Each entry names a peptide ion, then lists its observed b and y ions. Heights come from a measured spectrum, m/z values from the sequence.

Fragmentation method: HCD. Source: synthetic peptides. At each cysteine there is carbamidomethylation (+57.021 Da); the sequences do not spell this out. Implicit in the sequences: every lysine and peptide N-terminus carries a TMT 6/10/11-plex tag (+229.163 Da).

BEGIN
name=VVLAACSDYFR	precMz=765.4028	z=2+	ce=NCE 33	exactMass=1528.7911
485.251 <999> (y_3)
329.239 <969> (b_1)
1201.567 <909> (y_10)
1045.555 <649> (b_8)
428.307 <629> (b_2)
175.119 <589> (y_1)
541.391 <549> (b_3)
1102.499 <420> (y_9)
612.428 <390> (b_4)
683.465 <340> (b_5)
989.415 <320> (y_8)
918.377 <260> (y_7)
1208.618 <90> (b_9)
1355.687 <80> (b_10)
322.187 <50> (y_2)
END

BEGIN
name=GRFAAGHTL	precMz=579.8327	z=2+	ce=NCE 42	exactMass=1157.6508
789.457 <999> (b_6)
463.762 <951> (b_7++)
395.232 <698> (b_6++)
233.150 <301> (y_2)
443.293 <174> (b_2)
732.435 <174> (b_5)
132.102 <159> (y_1)
514.285 <159> (b_8++)
661.398 <127> (b_4)
370.208 <111> (y_3)
331.203 <95> (b_4++)
366.721 <95> (b_5++)
926.516 <79> (b_7)
427.230 <63> (y_4)
590.361 <63> (b_3)
END

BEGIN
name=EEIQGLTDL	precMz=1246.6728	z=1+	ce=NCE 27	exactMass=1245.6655
1115.578 <999> (b_8)
899.504 <949> (b_6)
729.398 <879> (b_4)
601.339 <659> (b_3)
488.255 <440> (b_2)
786.419 <420> (b_5)
1000.551 <410> (b_7)
359.213 <170> (b_1)
646.341 <60> (y_6)
759.425 <20> (y_7)
888.467 <20> (y_8)
END

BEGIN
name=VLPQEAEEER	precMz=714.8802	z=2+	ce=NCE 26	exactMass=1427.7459
442.323 <999> (b_2)
987.438 <829> (y_8)
329.239 <759> (b_1)
304.162 <609> (y_2)
1100.522 <430> (y_9)
175.119 <360> (y_1)
1125.599 <320> (b_8)
633.284 <240> (y_5)
796.477 <220> (b_5)
433.204 <190> (y_3)
996.556 <180> (b_7)
1254.641 <180> (b_9)
867.514 <100> (b_6)
667.434 <70> (b_4)
550.765 <50> (y_9++)
494.223 <40> (y_8++)
762.326 <30> (y_6)
562.247 <20> (y_4)
890.385 <20> (y_7)
539.375 <10> (b_3)
END

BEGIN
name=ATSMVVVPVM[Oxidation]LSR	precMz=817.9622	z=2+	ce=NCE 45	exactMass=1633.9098
719.396 <999> (b_5)
620.328 <919> (b_4)
818.464 <639> (b_6)
489.287 <480> (b_3)
301.207 <450> (b_1)
175.119 <440> (y_1)
402.255 <260> (b_2)
917.533 <190> (b_7)
375.235 <150> (y_3)
621.339 <130> (y_5)
262.151 <110> (y_2)
718.392 <80> (y_6)
817.460 <40> (y_7)
END

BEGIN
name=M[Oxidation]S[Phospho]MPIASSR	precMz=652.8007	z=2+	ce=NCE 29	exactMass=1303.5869
630.357 <999> (y_6)
761.397 <809> (y_7)
175.119 <340> (y_1)
544.204 <220> (b_2)
377.206 <170> (b_1)
349.183 <160> (y_3)
420.220 <160> (y_4)
262.151 <140> (y_2)
885.381 <100> (b_5)
675.244 <80> (b_3)
928.396 <70> (y_8)
956.418 <70> (b_6)
533.304 <50> (y_5)
END

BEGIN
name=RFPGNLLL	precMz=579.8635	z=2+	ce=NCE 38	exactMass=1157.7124
401.232 <999> (b_5++)
457.774 <989> (b_6++)
514.316 <689> (b_7++)
801.457 <400> (b_5)
914.541 <310> (b_6)
245.186 <190> (y_2)
386.271 <150> (b_1)
132.102 <70> (y_1)
533.340 <70> (b_2)
773.456 <60> (y_7)
344.211 <40> (b_4++)
687.414 <40> (b_4)
626.387 <30> (y_6)
1027.625 <30> (b_7)
358.270 <10> (y_3)
END

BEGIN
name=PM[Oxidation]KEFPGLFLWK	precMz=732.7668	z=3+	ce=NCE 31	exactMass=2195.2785
554.317 <999> (b_5++)
562.355 <829> (y_2)
1089.666 <669> (y_7)
761.431 <599> (b_9++)
687.896 <589> (b_8++)
817.973 <549> (b_10++)
822.508 <500> (y_4)
675.439 <480> (y_3)
376.276 <400> (y_1)
480.783 <390> (b_4++)
631.354 <200> (b_7++)
545.337 <190> (y_7++)
992.613 <130> (y_6)
1107.627 <120> (b_5)
1236.734 <120> (y_8)
935.592 <100> (y_5)
911.012 <90> (b_11++)
602.844 <80> (b_6++)
416.262 <60> (b_3++)
862.021 <60> (y_10++)
618.871 <50> (y_8++)
960.559 <50> (b_4)
1365.777 <30> (y_9)
338.223 <20> (y_3++)
474.258 <20> (b_2)
1374.786 <20> (b_8)
1261.702 <10> (b_7)
1521.854 <10> (b_9)
END

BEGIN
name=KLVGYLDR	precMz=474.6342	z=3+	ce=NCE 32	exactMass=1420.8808
624.392 <999> (b_7++)
175.119 <679> (y_1)
510.336 <300> (b_5++)
400.294 <180> (b_3++)
623.315 <170> (y_5)
350.760 <160> (b_2++)
428.805 <150> (b_4++)
566.878 <150> (b_6++)
294.218 <140> (b_1++)
722.383 <80> (y_6)
835.467 <80> (y_7)
290.146 <10> (y_2)
403.230 <10> (y_3)
566.293 <10> (y_4)
587.428 <10> (b_1)
700.512 <10> (b_2)
1019.665 <10> (b_5)
END